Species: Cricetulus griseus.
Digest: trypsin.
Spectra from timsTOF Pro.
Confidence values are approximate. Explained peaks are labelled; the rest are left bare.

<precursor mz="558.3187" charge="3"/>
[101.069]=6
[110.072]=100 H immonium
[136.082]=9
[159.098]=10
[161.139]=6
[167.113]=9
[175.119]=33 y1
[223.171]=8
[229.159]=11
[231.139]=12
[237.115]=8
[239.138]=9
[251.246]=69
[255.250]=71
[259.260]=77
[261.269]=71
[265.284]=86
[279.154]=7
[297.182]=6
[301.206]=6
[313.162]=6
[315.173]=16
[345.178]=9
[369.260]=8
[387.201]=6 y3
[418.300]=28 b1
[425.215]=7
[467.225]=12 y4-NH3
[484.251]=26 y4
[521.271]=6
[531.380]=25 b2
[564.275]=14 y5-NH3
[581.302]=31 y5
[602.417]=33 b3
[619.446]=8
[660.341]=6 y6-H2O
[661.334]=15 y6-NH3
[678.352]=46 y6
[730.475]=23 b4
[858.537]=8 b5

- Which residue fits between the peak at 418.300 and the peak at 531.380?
  They sit 113.080 apart, and that matches leucine or isoleucine (L/I) (residue mass 113.084).

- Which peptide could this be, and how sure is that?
  [TMTpro]-LLAQQHPPPPDR
Estimated confidence: 0.99

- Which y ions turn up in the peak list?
  y1, y3, y4, y5 and y6.